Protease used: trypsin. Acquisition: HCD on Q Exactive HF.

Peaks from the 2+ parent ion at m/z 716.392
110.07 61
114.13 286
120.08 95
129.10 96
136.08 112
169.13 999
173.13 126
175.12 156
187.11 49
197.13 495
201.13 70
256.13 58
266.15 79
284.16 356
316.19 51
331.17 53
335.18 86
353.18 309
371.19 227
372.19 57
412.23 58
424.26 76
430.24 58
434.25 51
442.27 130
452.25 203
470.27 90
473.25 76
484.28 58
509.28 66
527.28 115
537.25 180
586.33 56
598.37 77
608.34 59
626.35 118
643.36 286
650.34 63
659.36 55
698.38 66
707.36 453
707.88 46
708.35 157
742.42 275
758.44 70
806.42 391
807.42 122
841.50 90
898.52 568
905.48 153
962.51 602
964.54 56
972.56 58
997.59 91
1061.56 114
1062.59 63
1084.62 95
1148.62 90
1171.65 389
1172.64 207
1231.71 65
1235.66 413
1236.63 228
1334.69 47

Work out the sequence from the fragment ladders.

Precursor m/z = 716.392, charge = 2+, neutral mass = 1430.769 Da.

Series: y; read from: C-terminus; start: water plus a proton (19.018):
y1 175.12: +156.10 = R
y? 537.25: +362.13 = a gap, not read here
y? 650.34: +113.09 = L/I
y? 707.36: +57.02 = G
y? 806.42: +99.06 = V
y? 905.48: +99.06 = V
y? 962.51: +57.03 = G
y? 1061.56: +99.05 = V
MH+ exceeds the last y ion by 370.22, corresponding to a gap, not read here

b fragments, read from the N-terminus, starting with one proton (1.007):
b2 197.13: +196.12 = a gap that fits P + V (order open)
b3 284.16: +87.03 = S
b4 371.19: +87.03 = S
b5 470.27: +99.08 = V
b6 527.28: +57.01 = G
b7 626.35: +99.07 = V

These singly charged ions give only part of the sequence: [196.12 Da]SSVGVVGL[362.13 Da]R. Mass does not tell L from I, so L stands for either.

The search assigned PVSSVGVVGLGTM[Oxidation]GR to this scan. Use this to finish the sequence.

Gap 196.12 -> PV (196.121)
Gap 362.13 -> GTM[Oxidation]G (362.126)
Whole peptide: calculated 1430.755 Da, measured 1430.769.

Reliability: 99%
Marked peaks: y1 = 175.12, y5 = 537.25, y6 = 650.34, y7 = 707.36, y8 = 806.42, y9 = 905.48, y10 = 962.51, y11 = 1061.56, y12 = 1148.62, y13 = 1235.66, b2 = 197.13, b3 = 284.16, b4 = 371.19, b5 = 470.27, b6 = 527.28, b7 = 626.35, y6-CH4SO = 586.33, y7-CH4SO = 643.36, y8-CH4SO = 742.42, y9-CH4SO = 841.50, y10-CH4SO = 898.52, y10-NH3++ = 473.25, y11-CH4SO = 997.59, y13-CH4SO = 1171.65, b3-H2O = 266.15, b4-H2O = 353.18, b5-H2O = 452.25, b6-H2O = 509.28, b7-H2O = 608.34, a2 = 169.13, precursor-NH3++ = 707.88, int VS = 187.11